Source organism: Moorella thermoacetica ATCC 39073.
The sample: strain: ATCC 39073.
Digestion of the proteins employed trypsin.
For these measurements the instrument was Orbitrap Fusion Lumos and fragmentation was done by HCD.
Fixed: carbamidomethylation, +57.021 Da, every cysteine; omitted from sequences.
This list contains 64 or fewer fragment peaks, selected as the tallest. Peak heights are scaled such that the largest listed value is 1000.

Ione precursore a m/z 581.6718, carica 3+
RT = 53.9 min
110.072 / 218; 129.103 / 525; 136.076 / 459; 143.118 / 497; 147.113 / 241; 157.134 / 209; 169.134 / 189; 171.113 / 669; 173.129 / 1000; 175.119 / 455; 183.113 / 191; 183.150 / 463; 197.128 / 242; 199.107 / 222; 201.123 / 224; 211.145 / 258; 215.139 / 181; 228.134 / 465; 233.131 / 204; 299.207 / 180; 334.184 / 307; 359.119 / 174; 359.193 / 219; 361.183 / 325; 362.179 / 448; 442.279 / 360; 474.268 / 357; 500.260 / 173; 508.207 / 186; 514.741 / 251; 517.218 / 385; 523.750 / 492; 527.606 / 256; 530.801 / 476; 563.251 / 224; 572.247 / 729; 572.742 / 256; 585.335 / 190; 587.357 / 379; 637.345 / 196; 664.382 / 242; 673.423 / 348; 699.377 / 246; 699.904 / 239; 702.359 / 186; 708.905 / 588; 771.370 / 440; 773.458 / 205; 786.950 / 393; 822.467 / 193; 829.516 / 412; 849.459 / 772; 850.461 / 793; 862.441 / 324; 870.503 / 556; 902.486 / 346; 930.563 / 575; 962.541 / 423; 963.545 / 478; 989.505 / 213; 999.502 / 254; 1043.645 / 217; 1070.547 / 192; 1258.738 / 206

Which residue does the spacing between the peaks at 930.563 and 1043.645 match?
A difference of 113.082 is observed; it matches leucine or isoleucine (L/I), residue mass 113.084.

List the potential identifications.
1. VAGVGTGGTLTGVGEVLKK [99%]

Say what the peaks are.
147.113 → y(1)
673.423 → y(6)
829.516 → y(8)
930.563 → y(9)
1043.645 → y(10)
1258.738 → y(13)
708.905 → y(15) 2+
786.950 → y(17) 2+
822.467 → y(18) 2+
171.113 → b(2)
228.134 → b(3)
129.103 → y(1)-H2O
699.904 → y(15)-H2O 2+
143.118 → a(2)

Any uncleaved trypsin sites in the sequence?
The chain stayed uncut after K18, which makes 1.